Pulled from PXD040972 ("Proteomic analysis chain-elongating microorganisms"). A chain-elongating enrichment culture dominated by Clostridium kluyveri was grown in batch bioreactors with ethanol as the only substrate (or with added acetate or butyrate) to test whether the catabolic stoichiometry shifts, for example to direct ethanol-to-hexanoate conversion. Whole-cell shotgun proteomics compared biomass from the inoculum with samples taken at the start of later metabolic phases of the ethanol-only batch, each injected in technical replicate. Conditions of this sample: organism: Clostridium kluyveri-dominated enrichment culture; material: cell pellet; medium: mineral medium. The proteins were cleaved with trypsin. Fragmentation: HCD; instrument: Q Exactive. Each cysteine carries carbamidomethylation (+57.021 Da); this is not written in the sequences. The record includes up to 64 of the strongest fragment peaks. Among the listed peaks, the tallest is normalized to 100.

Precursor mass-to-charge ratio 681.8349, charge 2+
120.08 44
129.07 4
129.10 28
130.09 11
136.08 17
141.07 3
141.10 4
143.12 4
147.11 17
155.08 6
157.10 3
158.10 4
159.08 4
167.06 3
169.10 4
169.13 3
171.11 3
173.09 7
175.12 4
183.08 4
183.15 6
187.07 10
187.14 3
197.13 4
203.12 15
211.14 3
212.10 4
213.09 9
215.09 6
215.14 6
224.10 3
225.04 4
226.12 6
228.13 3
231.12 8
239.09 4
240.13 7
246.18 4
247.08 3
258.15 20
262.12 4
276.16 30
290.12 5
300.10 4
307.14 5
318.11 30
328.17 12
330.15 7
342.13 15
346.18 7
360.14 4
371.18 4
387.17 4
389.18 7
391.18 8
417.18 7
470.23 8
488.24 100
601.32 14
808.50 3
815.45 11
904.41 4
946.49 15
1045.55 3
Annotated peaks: 147.11 [y1 +K] | 276.16 [y2 +E] | 391.18 [y3 +D] | 488.24 [y4 +P] | 601.32 [y5 +I] | 815.45 [y7 +TL] | 946.49 [y8 +M] | 1045.55 [y9 +V] | 187.07 [b2 +AD] | 318.11 [b3 +M] | 417.18 [b4 +V] | 129.10 [y1-H2O] | 130.09 [y1-NH3] | 258.15 [y2-H2O] | 470.23 [y4-H2O] | 300.10 [b3-H2O] | 159.08 [a2] | 290.12 [a3] | 389.18 [a4] | 183.15 [int(IP-CO)] | 187.14 [int(TL-CO)] | 197.13 [int(TL-H2O)] | 203.12 [int(MV-CO)] | 211.14 [int(IP)] | 213.09 [int(PD)] | 215.14 [int(TL)] | 231.12 [int(MV)] | 247.08 [int(DM)] | 328.17 [int(MTL-H2O)] | 342.13 [int(PDE)] | 346.18 [int(MTL)]
Top candidate: ADMVMTLIPDEK [almost certain]
Chemical formula: C58H99N13O20S2
Theoretical neutral mass: 1361.6571 Da
Intensity explained: 69%
Cleavages seen: 9 of 11
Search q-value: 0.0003
Precursor neutral mass: 1361.655 Da
Residues whose order the peaks leave open: A1-D2, T6-L7